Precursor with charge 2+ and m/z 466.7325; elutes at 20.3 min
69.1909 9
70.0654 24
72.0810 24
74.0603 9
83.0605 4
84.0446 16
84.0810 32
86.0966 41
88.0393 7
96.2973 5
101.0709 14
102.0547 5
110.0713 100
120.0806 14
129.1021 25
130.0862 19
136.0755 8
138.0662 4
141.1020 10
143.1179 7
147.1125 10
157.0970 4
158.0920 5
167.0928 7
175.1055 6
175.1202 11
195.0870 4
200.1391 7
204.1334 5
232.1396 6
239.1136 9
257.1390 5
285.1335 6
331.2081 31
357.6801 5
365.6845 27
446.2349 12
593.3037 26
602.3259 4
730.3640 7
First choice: TTHFDVGR (99%)
Cleavages seen: 6 of 7
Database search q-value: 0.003
From protein: DNA damage-inducible protein D (dinD, P23840)
Residues: 230-237
Taxon: Escherichia coli
Precursor neutral mass: 931.450 Da
Cleavage: one end was not made by the enzyme
Residues the ladder does not order: none
Peak labels: 175.12 y1 | 232.14 y2 | 331.21 y3 | 446.23 y4 | 593.30 y5 | 730.36 y6 | 365.68 y6(2+) | 158.09 y1-NH3 | 74.06 a1 | 175.11 a2 | 129.10 internal VG-CO | 157.10 internal VG | 239.11 internal TH | 257.14 internal HF-CO | 285.13 internal HF | 72.08 V immonium | 88.04 D immonium | 110.07 H immonium | 120.08 F immonium

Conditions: Biological source: Escherichia coli. The proteins had been digested by trypsin. Precursors were fragmented using HCD; instrument: Q Exactive.